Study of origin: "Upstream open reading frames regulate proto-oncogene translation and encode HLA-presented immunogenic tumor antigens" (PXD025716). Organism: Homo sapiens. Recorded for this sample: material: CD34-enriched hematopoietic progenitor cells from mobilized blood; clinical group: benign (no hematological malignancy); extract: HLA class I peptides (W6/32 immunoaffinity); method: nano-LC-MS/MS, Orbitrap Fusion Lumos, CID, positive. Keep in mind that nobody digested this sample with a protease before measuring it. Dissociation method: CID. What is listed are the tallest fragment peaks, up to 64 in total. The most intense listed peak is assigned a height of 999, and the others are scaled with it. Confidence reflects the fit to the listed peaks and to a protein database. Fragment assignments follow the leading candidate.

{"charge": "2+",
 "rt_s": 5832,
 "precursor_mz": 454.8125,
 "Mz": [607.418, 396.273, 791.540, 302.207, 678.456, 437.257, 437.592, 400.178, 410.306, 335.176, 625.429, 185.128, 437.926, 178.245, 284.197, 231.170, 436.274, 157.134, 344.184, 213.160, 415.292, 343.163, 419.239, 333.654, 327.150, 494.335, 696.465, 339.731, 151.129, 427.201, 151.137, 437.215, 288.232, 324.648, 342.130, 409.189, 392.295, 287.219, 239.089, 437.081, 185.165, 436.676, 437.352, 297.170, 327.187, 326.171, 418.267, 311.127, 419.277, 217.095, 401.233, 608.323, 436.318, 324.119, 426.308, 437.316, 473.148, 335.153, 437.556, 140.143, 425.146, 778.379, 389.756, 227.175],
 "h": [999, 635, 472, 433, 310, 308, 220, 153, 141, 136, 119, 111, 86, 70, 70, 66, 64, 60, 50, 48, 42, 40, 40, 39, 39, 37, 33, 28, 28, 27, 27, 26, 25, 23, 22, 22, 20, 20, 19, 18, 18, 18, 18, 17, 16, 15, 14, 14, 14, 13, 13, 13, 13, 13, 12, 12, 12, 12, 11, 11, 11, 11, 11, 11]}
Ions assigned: 157.134 -> int(LA-CO); 185.128 -> int(LA); 185.165 -> a2; 213.160 -> b2; 227.175 -> int(LI); 231.170 -> y2; 284.197 -> b3; 302.207 -> y3; 415.292 -> y4; 494.335 -> b5; 607.418 -> b6; 625.429 -> y6; 678.456 -> b7; 696.465 -> y7; 791.540 -> b8
Top hit: VLAPLIALV (99%)
Mods: none; Elemental formula: C45H81N9O10; Calculated mass: 907.6106 Da; Precursor mass error: -0.2 ppm; Share of listed intensity explained: 52%; Backbone bonds with an ion: 6 of 8; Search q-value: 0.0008; Protein match: Thioredoxin-related transmembrane protein 2 (TMX2, Q9Y320); Protein's organism: Homo sapiens; Measured neutral mass: 907.610 Da